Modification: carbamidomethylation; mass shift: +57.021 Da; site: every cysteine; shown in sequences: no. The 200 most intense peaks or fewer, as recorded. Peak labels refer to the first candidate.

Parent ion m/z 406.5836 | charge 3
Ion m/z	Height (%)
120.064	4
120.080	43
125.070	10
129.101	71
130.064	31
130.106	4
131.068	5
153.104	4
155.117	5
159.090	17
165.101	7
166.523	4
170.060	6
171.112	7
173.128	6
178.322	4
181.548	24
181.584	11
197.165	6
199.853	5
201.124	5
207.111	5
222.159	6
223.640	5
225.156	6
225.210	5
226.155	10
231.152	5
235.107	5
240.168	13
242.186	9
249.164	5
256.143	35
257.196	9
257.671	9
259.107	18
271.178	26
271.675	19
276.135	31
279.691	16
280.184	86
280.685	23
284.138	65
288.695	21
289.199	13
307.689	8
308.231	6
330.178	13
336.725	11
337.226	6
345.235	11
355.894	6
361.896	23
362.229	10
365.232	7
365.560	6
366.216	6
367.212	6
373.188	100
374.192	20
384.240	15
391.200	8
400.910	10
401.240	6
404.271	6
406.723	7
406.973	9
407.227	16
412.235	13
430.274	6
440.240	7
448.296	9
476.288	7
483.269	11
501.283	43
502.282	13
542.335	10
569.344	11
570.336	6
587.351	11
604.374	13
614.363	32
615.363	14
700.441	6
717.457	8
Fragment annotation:
y2 +WA	276.14
y3 +P	373.19
y4 +K	501.28
y5 +L	614.36
y5(2+)	307.69
b2 +KK	257.20
b2(2+)	129.10
b3 +F	404.27
b5 +SL	604.37
b6 +L	717.46
y4-H2O	483.27
b2-NH3	240.17
b5-NH3	587.35
b6-NH3	700.44
p-NH3(3+)	400.91
int(KPW)	412.24
int(KFSL)	476.29
imm F	120.08
imm W	159.09
y3 M+1	374.19
y4 M+1	502.28
y5 M+1	615.36
Sequence: KKFSLLKPWA, 99%
Modifications: none; Calculated mass: 1216.7332 Da; Mass error: -3.5 ppm; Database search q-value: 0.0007; Organism: Homo sapiens; Residues whose order the peaks leave open: S4-L5, W9-A10

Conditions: Sample from Homo sapiens. The sample: material: tear fluid; extract: endogenous peptides (10 kDa filtrate). Protease digestion: not performed. Mass spectrometer: Orbitrap Eclipse. Fragmentation method: HCD.